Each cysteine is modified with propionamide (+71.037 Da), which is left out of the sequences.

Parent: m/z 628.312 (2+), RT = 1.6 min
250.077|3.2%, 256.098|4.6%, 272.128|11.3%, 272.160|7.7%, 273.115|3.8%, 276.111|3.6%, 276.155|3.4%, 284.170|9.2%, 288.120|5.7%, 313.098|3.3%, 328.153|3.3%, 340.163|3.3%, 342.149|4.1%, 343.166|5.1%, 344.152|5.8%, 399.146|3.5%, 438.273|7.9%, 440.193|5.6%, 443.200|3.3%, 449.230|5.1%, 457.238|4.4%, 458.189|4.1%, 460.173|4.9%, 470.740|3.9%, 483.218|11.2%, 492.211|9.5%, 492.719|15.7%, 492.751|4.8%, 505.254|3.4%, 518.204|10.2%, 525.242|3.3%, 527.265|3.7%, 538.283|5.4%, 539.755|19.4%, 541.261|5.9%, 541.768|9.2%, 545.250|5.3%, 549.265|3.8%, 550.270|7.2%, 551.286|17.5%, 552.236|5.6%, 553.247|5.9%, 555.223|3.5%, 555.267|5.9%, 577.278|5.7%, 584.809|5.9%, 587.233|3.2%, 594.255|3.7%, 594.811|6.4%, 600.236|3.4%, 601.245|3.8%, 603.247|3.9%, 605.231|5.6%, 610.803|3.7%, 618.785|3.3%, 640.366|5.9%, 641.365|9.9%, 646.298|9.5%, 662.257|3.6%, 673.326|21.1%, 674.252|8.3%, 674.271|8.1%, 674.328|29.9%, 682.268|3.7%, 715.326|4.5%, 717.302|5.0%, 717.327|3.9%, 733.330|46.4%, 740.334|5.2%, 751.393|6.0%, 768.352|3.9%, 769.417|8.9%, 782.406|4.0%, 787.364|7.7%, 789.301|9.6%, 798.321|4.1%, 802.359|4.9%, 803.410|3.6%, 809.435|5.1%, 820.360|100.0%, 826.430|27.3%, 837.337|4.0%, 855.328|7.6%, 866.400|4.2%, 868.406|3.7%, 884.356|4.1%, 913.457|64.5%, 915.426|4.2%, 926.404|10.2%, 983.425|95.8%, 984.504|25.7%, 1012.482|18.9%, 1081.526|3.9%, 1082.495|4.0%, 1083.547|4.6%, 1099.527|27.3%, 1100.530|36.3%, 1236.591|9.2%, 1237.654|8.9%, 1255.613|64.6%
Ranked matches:
  GVDASGETTYKK 0.99
Chemical formula: C53H86N14O21
Share of listed intensity explained: 25%
Bonds covered: 9 of 11
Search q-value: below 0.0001
From protein: Phosphatidylinositol 4-phosphate 5-kinase type-1 gamma (PIP5K1C, O60331)
Organism: Homo sapiens
Precursor neutral mass: 1254.609 Da
Annotation: 438.273 -> y3, 640.366 -> y5, 769.417 -> y6, 826.430 -> y7, 913.457 -> y8, 457.238 -> y8^2, 984.504 -> y9, 492.751 -> y9^2, 1099.527 -> y10, 550.270 -> y10^2, 272.128 -> b3, 343.166 -> b4, 717.302 -> b8, 555.267 -> b11^2, 751.393 -> y6-H2O, 1081.526 -> y10-H2O, 1082.495 -> y10-NH3, 541.261 -> y10-H2O^2, 288.120 -> internal-GET, 1100.530 -> y10 M+1
Probably co-isolated: TGIYSSTSCHK (2+), giving 272.160 -> b3, 545.250 -> y4, 646.298 -> y5, 733.330 -> y6, 820.360 -> y7, 983.425 -> y8

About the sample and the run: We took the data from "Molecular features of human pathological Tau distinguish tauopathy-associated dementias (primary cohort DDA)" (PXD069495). The biological material was derived from Homo sapiens. Sample details: material: cerebral cortex; clinical group: Alzheimer disease; extract: sarkosyl-insoluble fraction. The enzyme used for digestion was trypsin. Tandem mass spectra were obtained on timsTOF Pro.